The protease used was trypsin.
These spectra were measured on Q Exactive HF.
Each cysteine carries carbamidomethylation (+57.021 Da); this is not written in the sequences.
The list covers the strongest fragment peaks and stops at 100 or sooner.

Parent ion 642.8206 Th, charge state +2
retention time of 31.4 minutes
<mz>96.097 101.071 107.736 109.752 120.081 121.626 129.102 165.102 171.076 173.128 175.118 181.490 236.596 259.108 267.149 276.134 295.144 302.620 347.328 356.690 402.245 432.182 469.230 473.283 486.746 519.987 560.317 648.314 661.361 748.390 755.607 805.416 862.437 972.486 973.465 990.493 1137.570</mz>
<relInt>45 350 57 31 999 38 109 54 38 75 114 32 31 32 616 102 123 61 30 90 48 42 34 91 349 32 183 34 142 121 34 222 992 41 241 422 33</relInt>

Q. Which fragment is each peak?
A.
y1: 175.118
y3: 402.245
y4: 473.283
y5: 560.317
y6: 661.361
y7: 748.390
y8: 805.416
y9: 862.437
y10: 990.493
y11: 1137.570
b2: 295.144
y10-H2O: 972.486
y10-NH3: 973.465
y10-H2O++: 486.746
a2: 267.149
FQ internal: 276.134
Imm-Q: 101.071
Imm-F: 120.081

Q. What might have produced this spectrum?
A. FFQGGSTSANLR
Reliability: firm, 99%

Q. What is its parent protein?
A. Protein YOP1 (ASPBRDRAFT_46895, A0A1L9UAK8), residues 148 to 159.

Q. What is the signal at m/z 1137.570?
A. You are looking at y11 at m/z 1137.570, which corresponds to the last 11 residues (FQGGSTSANLR), charge 1+.